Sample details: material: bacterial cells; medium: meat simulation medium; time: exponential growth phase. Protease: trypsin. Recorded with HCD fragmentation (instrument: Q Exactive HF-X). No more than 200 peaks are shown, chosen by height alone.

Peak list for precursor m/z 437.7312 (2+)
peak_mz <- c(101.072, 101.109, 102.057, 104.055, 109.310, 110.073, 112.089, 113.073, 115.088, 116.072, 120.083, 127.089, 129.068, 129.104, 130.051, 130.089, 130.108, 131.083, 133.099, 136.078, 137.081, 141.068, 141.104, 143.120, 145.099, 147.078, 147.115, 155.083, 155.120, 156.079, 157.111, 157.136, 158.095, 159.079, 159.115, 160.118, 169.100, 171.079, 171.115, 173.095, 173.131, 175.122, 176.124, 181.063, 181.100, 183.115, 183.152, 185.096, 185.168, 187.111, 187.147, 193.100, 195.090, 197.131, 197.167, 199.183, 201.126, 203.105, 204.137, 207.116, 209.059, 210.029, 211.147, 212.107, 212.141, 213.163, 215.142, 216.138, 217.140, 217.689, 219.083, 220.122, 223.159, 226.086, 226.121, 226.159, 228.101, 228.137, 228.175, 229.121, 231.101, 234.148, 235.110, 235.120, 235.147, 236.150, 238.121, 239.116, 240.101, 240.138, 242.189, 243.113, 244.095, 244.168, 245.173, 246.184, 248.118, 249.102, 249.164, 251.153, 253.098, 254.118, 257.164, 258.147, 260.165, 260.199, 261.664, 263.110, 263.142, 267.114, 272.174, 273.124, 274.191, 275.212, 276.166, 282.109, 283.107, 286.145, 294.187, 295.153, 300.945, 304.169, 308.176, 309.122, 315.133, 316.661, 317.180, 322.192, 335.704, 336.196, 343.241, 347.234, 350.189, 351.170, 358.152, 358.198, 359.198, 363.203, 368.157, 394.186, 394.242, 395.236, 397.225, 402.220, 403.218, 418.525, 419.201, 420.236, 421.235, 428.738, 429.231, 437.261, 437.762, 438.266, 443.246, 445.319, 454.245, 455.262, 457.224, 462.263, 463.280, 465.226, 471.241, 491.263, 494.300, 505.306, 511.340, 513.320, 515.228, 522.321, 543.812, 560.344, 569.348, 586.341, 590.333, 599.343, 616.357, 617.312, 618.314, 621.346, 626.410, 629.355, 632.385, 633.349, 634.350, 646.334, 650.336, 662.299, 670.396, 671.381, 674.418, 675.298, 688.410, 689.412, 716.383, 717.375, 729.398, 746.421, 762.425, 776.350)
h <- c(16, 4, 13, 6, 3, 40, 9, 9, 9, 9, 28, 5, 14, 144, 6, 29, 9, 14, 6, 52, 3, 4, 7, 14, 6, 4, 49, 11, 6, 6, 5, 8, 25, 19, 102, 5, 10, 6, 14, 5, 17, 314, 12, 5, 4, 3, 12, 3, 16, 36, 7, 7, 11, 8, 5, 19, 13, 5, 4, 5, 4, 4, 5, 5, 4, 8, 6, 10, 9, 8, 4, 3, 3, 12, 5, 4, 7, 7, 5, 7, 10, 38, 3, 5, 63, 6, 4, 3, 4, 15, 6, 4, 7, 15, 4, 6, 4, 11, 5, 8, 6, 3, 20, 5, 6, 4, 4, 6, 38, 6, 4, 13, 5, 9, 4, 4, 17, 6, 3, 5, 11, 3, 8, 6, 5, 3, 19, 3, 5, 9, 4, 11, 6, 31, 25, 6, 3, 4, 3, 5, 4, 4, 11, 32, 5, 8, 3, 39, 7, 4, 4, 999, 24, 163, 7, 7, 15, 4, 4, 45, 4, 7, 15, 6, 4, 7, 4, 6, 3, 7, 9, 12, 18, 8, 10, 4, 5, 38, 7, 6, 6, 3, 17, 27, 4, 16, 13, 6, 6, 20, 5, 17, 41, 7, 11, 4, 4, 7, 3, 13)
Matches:
* ASVYGHLQ, probability 0.75
Annotation:
y1: 147.078
y2: 260.165
y3: 397.225
y4: 454.245
y5: 617.312
y6: 716.383
b2: 159.079
b3: 258.147
y1-H2O: 129.068
y1-NH3: 130.051
b2-H2O: 141.068
b3-H2O: 240.138
a2: 131.083
Imm-Q: 101.072
Imm-H: 110.073
Imm-Y: 136.078
Imm-Y isotope: 137.081
y5 isotope: 618.314